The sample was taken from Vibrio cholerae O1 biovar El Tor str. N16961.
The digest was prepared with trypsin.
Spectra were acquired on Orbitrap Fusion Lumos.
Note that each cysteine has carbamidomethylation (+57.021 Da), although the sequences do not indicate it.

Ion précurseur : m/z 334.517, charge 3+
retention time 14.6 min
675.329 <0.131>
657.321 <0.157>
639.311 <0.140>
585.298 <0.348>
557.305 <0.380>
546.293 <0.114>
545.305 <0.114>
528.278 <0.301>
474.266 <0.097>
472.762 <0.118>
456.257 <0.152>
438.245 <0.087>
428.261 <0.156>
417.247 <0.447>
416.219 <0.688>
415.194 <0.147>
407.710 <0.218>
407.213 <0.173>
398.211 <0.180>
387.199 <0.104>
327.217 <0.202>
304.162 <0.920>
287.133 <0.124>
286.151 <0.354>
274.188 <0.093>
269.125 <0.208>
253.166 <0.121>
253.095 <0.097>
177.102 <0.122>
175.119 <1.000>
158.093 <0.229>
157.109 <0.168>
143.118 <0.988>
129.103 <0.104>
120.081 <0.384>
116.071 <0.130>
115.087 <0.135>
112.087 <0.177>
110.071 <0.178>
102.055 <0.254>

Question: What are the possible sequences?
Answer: GLREEIER
ID confidence: firm

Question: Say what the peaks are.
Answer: 175.12 = y1, 143.12 = a2, 304.16 = y2, 416.22 = y6(2+), 417.25 = y3, 557.31 = a5, 286.15 = y2-H2O, 585.30 = b5, 528.28 = y4-H2O, 102.06 = imm(E), 158.09 = y1-NH3, 407.71 = y6-NH3(2+), 327.22 = b3, 112.09 = imm(R-NH3), 407.21 = y6-H2O(2+), 157.11 = y1-H2O, 657.32 = y5-H2O, 428.26 = a4, 456.26 = b4, 415.19 = internal REE, 675.33 = y5, 287.13 = y2-NH3, 472.76 = y7(2+), 546.29 = y4, 438.25 = b4-H2O